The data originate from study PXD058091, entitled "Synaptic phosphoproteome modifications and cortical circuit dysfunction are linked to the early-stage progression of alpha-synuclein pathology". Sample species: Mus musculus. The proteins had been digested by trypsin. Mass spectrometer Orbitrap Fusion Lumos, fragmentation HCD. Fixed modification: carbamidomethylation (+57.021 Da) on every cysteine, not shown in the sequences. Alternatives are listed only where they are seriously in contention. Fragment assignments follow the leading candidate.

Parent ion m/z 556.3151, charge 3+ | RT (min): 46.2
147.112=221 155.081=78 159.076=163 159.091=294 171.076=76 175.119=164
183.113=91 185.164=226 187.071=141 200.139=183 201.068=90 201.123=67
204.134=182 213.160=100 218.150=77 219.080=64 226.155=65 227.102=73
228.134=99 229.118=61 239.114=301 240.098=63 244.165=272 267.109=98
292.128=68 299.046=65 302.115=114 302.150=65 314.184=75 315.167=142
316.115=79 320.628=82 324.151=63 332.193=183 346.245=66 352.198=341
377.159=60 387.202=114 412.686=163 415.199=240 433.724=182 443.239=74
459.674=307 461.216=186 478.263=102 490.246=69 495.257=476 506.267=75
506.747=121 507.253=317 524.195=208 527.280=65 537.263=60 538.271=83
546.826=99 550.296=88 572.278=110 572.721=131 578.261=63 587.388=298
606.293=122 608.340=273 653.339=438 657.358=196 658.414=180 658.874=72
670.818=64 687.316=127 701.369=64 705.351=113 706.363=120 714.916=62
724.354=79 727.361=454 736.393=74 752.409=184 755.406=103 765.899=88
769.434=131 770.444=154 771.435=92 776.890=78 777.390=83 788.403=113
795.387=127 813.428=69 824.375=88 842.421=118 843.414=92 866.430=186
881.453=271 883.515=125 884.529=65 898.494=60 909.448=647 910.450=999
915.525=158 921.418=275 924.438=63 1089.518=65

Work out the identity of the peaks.
147.112: y1
218.150: y2
346.245: y3
587.388: y6
915.525: y9
714.916: y14²⁺
239.114: b2
352.198: b3
506.267: b5
653.339: b6
752.409: b7
881.453: b8
200.139: y2-H2O
201.123: y2-NH3
898.494: y9-NH3

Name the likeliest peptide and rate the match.
THLPGFVEQAGALKAK
Assignment confidence: 0.99

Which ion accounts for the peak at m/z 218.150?
The peak at m/z 218.150 is assigned to y2, which represents the last 2 residues (AK), charge 1+.